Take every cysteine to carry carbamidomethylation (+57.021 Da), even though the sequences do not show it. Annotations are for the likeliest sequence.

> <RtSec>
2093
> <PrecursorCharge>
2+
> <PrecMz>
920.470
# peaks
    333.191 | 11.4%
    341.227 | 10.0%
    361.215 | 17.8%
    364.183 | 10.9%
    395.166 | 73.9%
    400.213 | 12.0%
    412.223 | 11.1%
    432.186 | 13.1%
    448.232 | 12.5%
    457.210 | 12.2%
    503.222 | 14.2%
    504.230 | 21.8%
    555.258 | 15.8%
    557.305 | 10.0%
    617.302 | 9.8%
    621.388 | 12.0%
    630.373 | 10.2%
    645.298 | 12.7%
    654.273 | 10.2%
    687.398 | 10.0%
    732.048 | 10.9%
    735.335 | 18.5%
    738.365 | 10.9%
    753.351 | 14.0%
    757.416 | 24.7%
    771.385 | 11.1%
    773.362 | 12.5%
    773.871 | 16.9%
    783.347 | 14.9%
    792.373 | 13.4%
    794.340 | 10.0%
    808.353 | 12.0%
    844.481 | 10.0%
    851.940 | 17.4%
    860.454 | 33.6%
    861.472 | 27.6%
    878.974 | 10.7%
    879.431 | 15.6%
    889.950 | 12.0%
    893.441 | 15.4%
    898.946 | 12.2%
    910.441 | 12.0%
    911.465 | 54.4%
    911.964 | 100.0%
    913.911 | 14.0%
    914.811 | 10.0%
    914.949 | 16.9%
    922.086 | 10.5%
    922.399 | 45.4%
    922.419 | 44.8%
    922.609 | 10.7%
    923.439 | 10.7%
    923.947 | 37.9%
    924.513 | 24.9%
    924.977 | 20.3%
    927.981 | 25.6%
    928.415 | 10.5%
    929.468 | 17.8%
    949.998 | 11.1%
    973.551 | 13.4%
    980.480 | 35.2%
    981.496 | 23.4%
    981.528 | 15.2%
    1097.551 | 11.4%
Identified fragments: 911.96 precursor-NH3^2, 395.17 b4, 911.47 precursor-H2O^2, 980.48 b10, 860.45 y7, 735.34 b8-H2O, 851.94 y16^2, 753.35 b8, 973.55 y8, 448.23 y3, 654.27 b7
Assignment: HAADGTTVNLPTTLSWR (0.90)
Chemical formula: C80H126N24O26 | Monoisotopic mass: 1838.9275 Da | Share of listed intensity explained: 32% | Order not fixed by the main ion series: A2-D4, G5-T7, P11-L14, S15-R17

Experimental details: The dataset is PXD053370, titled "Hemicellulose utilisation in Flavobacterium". Sample: Flavobacterium sp. F52. Experimental condition: strain: DSM2064 (UW101); material: whole cells; medium: minimal A medium with xyloglucan. Proteolytic enzyme: trypsin. Analysis was carried out on Orbitrap Fusion.